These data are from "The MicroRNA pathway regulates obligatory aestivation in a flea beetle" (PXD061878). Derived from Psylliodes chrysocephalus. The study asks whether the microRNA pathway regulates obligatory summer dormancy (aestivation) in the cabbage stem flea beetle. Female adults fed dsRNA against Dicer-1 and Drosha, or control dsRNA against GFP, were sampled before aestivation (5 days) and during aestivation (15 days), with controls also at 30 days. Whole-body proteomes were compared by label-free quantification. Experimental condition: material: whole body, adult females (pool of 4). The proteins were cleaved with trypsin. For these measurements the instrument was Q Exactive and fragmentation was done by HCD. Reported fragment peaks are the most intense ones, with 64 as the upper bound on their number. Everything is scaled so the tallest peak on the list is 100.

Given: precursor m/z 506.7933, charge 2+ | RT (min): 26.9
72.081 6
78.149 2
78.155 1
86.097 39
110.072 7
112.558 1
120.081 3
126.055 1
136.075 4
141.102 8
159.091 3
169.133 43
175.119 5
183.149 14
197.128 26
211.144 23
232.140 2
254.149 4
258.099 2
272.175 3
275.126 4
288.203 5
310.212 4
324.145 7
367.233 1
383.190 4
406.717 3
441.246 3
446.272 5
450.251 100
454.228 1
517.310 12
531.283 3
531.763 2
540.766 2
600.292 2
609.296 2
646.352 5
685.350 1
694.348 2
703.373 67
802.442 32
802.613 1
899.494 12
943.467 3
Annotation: 175.119 -> y1; 232.140 -> y2; 446.272 -> y4; 517.310 -> y5; 646.352 -> y6; 703.373 -> y7; 802.442 -> y8; 899.494 -> y9; 450.251 -> y9(2+); 211.144 -> b2; 310.212 -> b3; 367.233 -> b4; 441.246 -> y9-H2O(2+); 183.149 -> a2; 169.133 -> internal PV-CO; 197.128 -> internal PV; 254.149 -> internal PVG; 383.190 -> internal PVGE; 454.228 -> internal PVGEA; 72.081 -> imm(V); 86.097 -> imm(L/I)
Top candidate: IPVGEATLGR
Probability correct: 99%
Lower-ranked matches: none
Modifications: none
Chemical formula: C44H77N13O14
Monoisotopic mass: 1011.5713 Da
Mass error: +0.7 ppm
Bonds covered: 8 of 9
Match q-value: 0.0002
Organism: Psylliodes chrysocephalus
Neutral mass: 1011.572 Da